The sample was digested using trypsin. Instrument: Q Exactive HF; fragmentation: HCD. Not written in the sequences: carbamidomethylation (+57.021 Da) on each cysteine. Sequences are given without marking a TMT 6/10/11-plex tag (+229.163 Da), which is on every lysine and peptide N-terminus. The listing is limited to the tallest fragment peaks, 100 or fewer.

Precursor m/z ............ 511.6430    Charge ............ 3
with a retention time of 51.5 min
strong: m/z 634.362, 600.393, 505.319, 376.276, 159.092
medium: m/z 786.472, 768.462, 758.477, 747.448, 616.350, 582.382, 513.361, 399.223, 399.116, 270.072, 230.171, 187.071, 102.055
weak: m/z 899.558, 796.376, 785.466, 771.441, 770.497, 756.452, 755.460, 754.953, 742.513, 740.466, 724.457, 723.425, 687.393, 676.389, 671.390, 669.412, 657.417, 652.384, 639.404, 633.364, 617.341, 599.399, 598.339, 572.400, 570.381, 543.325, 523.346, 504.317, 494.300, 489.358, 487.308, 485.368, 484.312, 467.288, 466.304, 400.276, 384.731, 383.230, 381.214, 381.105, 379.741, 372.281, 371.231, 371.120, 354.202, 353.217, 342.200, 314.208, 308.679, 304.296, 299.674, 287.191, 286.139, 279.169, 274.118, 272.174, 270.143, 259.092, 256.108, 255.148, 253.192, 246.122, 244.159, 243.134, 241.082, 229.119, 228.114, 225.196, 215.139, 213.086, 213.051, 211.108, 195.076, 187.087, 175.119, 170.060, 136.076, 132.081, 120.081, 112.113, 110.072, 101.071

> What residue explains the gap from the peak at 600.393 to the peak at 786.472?
The observed gap, 186.079, agrees with the residue mass of tryptophan (W), 186.079.

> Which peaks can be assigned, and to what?
| m/z | ion |
|---|---|
| 634.362 | y3 |
| 600.393 | b4 |
| 159.092 | W immonium |
| 376.276 | y1 |
| 505.319 | y2 |
| 786.472 | b5 |
| 513.361 | b3 |
| 582.382 | b4-H2O |
| 102.055 | E immonium |
| 758.477 | a5 |
| 616.350 | y3-H2O |
| 768.462 | b5-H2O |
| 747.448 | y4 |
| 230.171 | tag ion |
| 400.276 | b2 |
| 243.134 | internal IE |
| 487.308 | y2-H2O |
| 215.139 | internal IE-CO |
| 241.082 | internal EE-H2O |
| 899.558 | b6 |
| 274.118 | internal SW |
| 572.400 | a4 |
| 372.281 | a2 |
| 617.341 | y3-NH3 |
| 244.159 | y2-H2O 2+ |
| 256.108 | internal SW-H2O |
| 485.368 | a3 |
| 246.122 | internal SW-CO |
| 287.191 | b1 |
| 308.679 | y3-H2O 2+ |
| 259.092 | internal EE |
| 314.208 | internal LLS |

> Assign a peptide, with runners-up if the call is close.
GLLSWIEEK
Est. probability: 99%
Other candidates: nothing close

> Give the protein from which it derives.
Biliverdin reductase A (Blvra, P46844), residues 210 to 218.